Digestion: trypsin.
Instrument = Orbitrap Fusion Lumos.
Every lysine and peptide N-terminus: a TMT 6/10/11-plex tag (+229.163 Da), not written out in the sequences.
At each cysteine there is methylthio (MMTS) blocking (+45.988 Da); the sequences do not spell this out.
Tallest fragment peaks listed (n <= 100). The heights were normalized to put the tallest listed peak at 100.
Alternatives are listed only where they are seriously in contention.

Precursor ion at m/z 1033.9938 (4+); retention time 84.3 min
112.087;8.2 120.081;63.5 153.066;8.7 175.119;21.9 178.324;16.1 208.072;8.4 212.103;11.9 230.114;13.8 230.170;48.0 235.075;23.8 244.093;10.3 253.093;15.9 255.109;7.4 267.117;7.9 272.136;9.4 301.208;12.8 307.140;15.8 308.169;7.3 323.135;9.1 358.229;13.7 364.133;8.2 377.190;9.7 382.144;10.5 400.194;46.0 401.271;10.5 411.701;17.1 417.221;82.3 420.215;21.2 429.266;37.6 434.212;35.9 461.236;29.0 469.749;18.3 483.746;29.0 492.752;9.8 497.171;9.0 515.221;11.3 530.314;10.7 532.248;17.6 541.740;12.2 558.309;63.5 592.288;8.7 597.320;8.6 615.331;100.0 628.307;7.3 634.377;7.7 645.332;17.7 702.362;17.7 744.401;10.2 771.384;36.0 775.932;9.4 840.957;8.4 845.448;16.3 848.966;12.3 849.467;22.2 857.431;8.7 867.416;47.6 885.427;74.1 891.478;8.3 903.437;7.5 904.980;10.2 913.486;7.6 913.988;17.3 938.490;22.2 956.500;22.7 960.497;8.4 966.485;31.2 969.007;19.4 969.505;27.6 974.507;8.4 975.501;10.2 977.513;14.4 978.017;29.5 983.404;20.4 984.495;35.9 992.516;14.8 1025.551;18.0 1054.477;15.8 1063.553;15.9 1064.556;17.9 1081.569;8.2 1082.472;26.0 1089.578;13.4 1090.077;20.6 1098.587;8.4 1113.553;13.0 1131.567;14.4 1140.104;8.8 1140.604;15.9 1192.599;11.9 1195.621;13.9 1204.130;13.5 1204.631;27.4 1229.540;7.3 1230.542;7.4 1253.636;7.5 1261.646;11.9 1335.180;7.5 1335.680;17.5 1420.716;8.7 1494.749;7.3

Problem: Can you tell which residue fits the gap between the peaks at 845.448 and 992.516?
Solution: The distance between the peaks is 147.068, which fits the residue mass of phenylalanine (F), 147.068.

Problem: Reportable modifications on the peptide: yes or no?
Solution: Yes, phosphorylation on S7.

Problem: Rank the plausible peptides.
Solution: AGAEGSS[Phospho]NVFSMFDQTQIQEFKEAFTVIDQNR [85%]

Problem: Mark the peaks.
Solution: 175.119 = y1; 417.221 = y3; 532.248 = y4; 645.332 = y5; 744.401 = y6; 845.448 = y7; 992.516 = y8; 1063.553 = y9; 1192.599 = y10; 848.966 = y12 2+; 913.486 = y13 2+; 977.513 = y14 2+; 301.208 = b1; 358.229 = b2; 429.266 = b3; 558.309 = b4; 615.331 = b5; 702.362 = b6; 983.404 = b8; 1082.472 = b9; 1229.540 = b10; 272.136 = y2-NH3; 400.194 = y3-NH3; 515.221 = y4-NH3; 628.307 = y5-NH3; 974.507 = y8-H2O; 904.980 = y13-NH3 2+; 969.007 = y14-NH3 2+; 1025.551 = y15-NH3 2+; 1089.578 = y16-NH3 2+; 1140.104 = y17-NH3 2+; 1204.130 = y18-NH3 2+; 1261.646 = y19-NH3 2+; 1335.180 = y20-NH3 2+; 597.320 = b5-H2O; 771.384 = b7-H3PO4; 885.427 = b8-H3PO4; 984.495 = b9-H3PO4; 1131.567 = b10-H3PO4; 401.271 = a3; 530.314 = a4; 1054.477 = a9; 212.103 = int(QT-H2O); 230.114 = int(QT); 244.093 = int(DQ); 634.377 = int(EFK); 112.087 = imm R-NH3; 120.081 = imm F; 230.170 = intact tag; 849.467 = y12 2+ isotope; 969.505 = y14-NH3 2+ isotope; 978.017 = y14 2+ isotope; 1064.556 = y9 isotope; 1090.077 = y16-NH3 2+ isotope; 1140.604 = y17-NH3 2+ isotope; 1204.631 = y18-NH3 2+ isotope; 1230.542 = b10 isotope; 1335.680 = y20-NH3 2+ isotope

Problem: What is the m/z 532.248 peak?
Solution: The peak at m/z 532.248 is the ion y4, which here means the last 4 residues (DQNR), charge 1+.

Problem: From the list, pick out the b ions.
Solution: b1, b2, b3, b4, b5, b6, b8, b9 and b10.

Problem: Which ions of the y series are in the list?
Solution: y1, y3, y4, y5, y6, y7, y8, y9, y10, y12, y13 and y14.

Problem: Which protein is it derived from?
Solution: Myosin regulatory light chain 11 (Myl11, P97457), residues 10 to 41.